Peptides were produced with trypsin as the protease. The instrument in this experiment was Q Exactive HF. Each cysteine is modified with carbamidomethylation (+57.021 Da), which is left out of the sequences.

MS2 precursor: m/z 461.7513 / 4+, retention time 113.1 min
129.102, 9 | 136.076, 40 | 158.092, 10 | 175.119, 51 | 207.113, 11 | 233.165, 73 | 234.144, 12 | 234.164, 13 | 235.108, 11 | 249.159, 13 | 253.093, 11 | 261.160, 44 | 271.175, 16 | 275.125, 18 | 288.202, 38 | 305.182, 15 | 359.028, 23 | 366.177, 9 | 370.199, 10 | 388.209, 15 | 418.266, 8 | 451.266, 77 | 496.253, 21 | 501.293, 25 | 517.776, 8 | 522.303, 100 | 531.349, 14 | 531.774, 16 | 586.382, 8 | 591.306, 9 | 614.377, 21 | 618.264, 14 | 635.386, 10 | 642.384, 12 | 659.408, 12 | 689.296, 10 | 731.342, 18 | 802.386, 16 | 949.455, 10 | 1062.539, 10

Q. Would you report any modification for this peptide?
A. None.

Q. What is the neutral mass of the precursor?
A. The neutral mass is 1842.976 Da, from (m/z − 1.00728) × 4.

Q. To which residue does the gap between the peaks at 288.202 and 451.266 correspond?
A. The residue mass of tyrosine (Y) is 163.063, which matches the gap of 163.064.

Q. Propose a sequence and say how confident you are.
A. LFILDHHDAFIAYLR [firm, 99%]

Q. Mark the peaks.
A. 522.303 y(4), 451.266 y(3), 233.165 a(2), 175.119 y(1), 261.160 b(2), 136.076 immonium Y, 288.202 y(2), 496.253 b(8)(2+), 275.125 int HH, 531.774 b(9)(2+), 271.175 y(2)-NH3, 207.113 int AY-CO, 235.108 int AY, 253.093 int DH, 1062.539 b(9), 635.386 y(5), 158.092 y(1)-NH3, 366.177 int LDH

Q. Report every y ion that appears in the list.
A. y1, y2, y3, y4 and y5.

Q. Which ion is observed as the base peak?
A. m/z 522.303 is due to y(4), that is, the last 4 residues (AYLR), charge 1+.